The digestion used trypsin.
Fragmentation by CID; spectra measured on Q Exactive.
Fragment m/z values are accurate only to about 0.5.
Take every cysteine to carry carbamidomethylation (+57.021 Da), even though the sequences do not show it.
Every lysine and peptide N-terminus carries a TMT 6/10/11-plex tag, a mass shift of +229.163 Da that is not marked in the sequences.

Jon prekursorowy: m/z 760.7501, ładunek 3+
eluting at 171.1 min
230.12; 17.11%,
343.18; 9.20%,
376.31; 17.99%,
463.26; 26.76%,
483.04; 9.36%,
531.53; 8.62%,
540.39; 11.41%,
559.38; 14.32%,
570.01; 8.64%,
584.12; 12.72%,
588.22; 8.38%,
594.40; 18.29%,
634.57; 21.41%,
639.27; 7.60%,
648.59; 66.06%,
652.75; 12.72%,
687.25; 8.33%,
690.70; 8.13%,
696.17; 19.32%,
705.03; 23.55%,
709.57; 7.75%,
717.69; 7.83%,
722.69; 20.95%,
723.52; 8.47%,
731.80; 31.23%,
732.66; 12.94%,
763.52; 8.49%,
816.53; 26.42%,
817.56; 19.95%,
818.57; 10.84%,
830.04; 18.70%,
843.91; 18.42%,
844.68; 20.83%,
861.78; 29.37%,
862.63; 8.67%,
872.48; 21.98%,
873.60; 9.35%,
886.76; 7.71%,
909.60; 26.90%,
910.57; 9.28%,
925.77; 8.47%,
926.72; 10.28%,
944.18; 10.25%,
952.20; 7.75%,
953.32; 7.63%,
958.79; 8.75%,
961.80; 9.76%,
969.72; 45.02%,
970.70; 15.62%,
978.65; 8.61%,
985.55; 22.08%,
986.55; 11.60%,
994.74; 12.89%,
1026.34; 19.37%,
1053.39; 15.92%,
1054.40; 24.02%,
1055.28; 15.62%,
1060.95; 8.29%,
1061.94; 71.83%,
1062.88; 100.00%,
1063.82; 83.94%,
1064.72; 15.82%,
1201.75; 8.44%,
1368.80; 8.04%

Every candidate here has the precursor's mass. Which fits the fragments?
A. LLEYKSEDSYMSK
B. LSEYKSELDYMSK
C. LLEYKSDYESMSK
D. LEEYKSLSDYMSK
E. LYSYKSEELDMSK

B, which is LSEYKSELDYMSK. Matching the b and y ions to the spectrum gives 10 for A, 19 for B, 9 for C, 10 for D and 12 for E.

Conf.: high
Peak identities: 343.18: b_1, 376.31: y_1, 463.26: y_2, 540.39: b_5^2+, 559.38: b_3, 584.12: b_6^2+, 594.40: y_3, 639.27: b_7-H2O^2+, 648.59: b_7^2+, 696.17: b_8-H2O^2+, 705.03: b_8^2+, 843.91: b_10^2+, 861.78: y_10^2+, 872.48: y_5, 873.60: y_5 isotope, 909.60: b_11^2+, 944.18: b_12-H2O^2+, 969.72: y_12^2+, 985.55: y_6, 986.55: y_6 isotope, 1201.75: y_8